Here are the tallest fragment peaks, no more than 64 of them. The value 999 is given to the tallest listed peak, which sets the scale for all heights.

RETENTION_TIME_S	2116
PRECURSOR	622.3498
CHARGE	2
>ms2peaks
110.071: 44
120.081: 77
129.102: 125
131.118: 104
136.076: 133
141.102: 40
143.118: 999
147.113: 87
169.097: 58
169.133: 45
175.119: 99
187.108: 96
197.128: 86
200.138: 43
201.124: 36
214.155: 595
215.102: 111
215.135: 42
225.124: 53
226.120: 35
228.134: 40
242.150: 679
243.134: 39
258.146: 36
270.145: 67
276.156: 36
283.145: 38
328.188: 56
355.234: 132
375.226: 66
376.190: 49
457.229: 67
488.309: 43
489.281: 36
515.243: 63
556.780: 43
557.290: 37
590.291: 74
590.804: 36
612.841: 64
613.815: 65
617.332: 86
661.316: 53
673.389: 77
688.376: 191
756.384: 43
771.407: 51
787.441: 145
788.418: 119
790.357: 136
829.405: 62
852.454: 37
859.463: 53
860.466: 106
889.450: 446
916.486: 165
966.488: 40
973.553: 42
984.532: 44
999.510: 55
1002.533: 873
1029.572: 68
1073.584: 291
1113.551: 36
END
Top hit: (cam)-IALTDNALVEK (moderate)
Neutral mass: 1242.685 Da
Assignments: y1-H2O 129.102; a1 143.118; y1 147.113; a2 214.155; b2 242.150; y2-H2O 258.146; y2 276.156; y6-H2O++ 328.188; b3 355.234; y3 375.226; y4 488.309; y6 673.389; b7 756.384; y7 788.418; b8-NH3 852.454; y8 889.450; y9-H2O 984.532; y9 1002.533; y10 1073.584

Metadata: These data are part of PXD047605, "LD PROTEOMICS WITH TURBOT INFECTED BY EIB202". The origin of the sample is Scophthalmus maximus. The digesting enzyme was trypsin. Tandem mass spectra were obtained on Q Exactive HF by means of HCD fragmentation.